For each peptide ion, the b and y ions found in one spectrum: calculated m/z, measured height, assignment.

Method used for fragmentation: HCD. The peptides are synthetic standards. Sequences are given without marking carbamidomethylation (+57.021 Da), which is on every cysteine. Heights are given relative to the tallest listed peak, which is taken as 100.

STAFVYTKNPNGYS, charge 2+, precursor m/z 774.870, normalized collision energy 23
260.124 23 b3
269.113 11 y2
407.193 51 b4
506.261 50 b5
537.230 17 y5
612.306 7 b11++
640.817 19 b12++
651.273 8 y6
722.349 16 b13++
770.372 8 b7
779.368 23 y7
880.416 46 y8
1012.510 26 b9
1043.479 100 y9
1142.548 44 y10
1223.605 7 b11
1280.627 11 b12
1289.616 9 y11

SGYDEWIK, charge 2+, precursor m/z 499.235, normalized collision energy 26
145.061 28 b2
147.113 29 y1
260.197 12 y2
308.124 7 b3
423.151 6 b4
427.208 28 y6++
446.276 10 y3
455.719 1 y7++
575.319 23 y4
690.346 100 y5
738.273 6 b6
851.357 2 b7
853.409 68 y6
910.430 45 y7

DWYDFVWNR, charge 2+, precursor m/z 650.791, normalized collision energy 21
175.119 4 y1
289.162 13 y2
302.114 89 b2
465.177 14 b3
475.241 44 y3
500.238 8 y7++
574.310 29 y4
580.204 13 b4
593.277 2 y8++
721.378 26 y5
727.272 13 b5
826.341 15 b6
836.405 59 y6
999.468 100 y7
1012.420 4 b7

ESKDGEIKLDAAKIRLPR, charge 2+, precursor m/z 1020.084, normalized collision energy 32
175.119 5 y1
272.172 8 y2
385.256 5 y3
460.204 2 b4
541.357 2 y4
640.912 3 y11++
646.268 4 b6
654.441 2 y5
697.454 11 y12++
759.352 4 b7
761.975 2 y13++
790.486 100 y14++
847.999 7 y15++
853.573 1 y7
887.447 2 b8
912.047 4 y16++
924.610 48 y8
933.028 4 b17++
955.563 17 y17++
1000.531 2 b9
1039.637 4 y9
1115.558 27 b10
1152.721 4 y10
1280.816 3 y11
1393.900 2 y12

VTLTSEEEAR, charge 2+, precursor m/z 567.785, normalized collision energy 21
175.119 5 y1
201.123 100 b2
246.156 10 y2
314.207 9 b3
375.199 7 y3
411.185 4 y7++
415.255 34 b4
467.727 91 y8++
502.287 4 b5
504.241 16 y4
518.251 33 y9++
631.330 4 b6
633.284 25 y5
720.316 73 y6
760.372 2 b7
821.364 96 y7
889.415 2 b8
934.448 89 y8
960.452 2 b9
1035.495 15 y9

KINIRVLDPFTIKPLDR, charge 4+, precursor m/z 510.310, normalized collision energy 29
175.119 18 y1
242.186 6 b2
250.645 18 y4++
314.692 12 y5++
403.230 6 y3
421.758 6 y7++
476.801 33 b8++
500.283 100 y4
525.327 6 b9++
543.819 55 y9++
598.861 12 b10++
599.684 39 y15+++
622.040 6 b16+++
628.378 21 y5
637.379 58 y16+++
649.385 24 b11++
705.927 9 b12++
741.462 6 y6
842.509 6 y7
952.594 6 b8

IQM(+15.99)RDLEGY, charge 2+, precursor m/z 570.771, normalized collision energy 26
182.081 59 y1
239.103 94 y2
242.150 36 b2
330.660 6 b5++
368.145 9 y3
387.202 12 b6++
389.185 2 b3
451.724 42 b7++
480.234 33 b8++
481.229 3 y4
514.229 28 y8++
545.286 4 b4
660.313 17 b5
752.357 12 y6
773.397 39 b6
899.393 77 y7
902.440 100 b7
959.461 42 b8
1027.451 25 y8

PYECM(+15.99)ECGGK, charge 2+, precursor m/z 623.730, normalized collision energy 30
147.113 8 y1
204.134 8 y2
261.123 62 b2
261.156 20 y3
390.166 31 b3
421.186 24 y4
429.151 5 y7++
550.229 12 y5
575.204 17 y9++
697.264 15 y6
826.275 7 b6
857.295 47 y7
986.338 100 y8
1100.348 1 b9
1149.401 57 y9

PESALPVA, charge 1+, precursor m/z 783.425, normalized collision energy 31
189.123 3 y2
227.103 37 b2
286.176 55 y3
314.135 36 b3
385.172 100 b4
399.260 10 y4
498.256 53 b5
595.309 11 b6
694.377 5 b7

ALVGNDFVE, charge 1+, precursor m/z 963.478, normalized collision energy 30
185.128 100 b2
284.197 49 b3
341.218 15 b4
394.197 13 y3
455.261 22 b5
509.224 9 y4
570.288 58 b6
717.357 37 b7
779.357 15 y7
816.425 12 b8

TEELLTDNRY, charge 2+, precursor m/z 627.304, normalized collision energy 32
182.081 2 y1
231.098 87 b2
338.182 2 y2
360.140 73 b3
391.196 1 y6++
452.225 68 y3
473.224 17 b4
567.252 24 y4
586.308 2 b5
668.300 100 y5
781.384 93 y6
894.468 51 y7
1023.511 57 y8
1152.553 2 y9

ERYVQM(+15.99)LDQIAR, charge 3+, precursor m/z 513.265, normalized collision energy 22
175.119 9 y1
244.153 3 y4++
246.156 22 y2
286.151 4 b2
301.666 7 y5++
338.674 33 b5++
358.208 9 y6++
359.240 26 y3
412.192 97 b6++
431.726 17 y7++
449.214 3 b3
468.734 22 b7++
487.299 52 y4
495.755 10 y8++
526.247 17 b8++
548.283 26 b4
590.277 9 b9++
602.326 100 y5
646.819 3 b10++
676.341 28 b5
682.337 4 b11++
715.410 43 y6
823.377 22 b6
862.445 14 y7
936.461 4 b7
1051.488 3 b8
1179.546 1 b9

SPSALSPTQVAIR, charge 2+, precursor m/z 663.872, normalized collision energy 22
175.119 4 y1
185.092 8 b2
272.124 5 b3
288.203 2 y2
343.161 24 b4
359.240 6 y3
392.737 3 y7++
436.253 1 y8++
456.245 52 b5
458.309 3 y4
543.277 33 b6
571.830 8 y11++
620.356 9 y12++
687.415 2 y6
784.468 83 y7
871.500 100 y8
968.505 4 b10
984.584 34 y9
1055.621 9 y10
1142.653 11 y11
1152.626 3 b12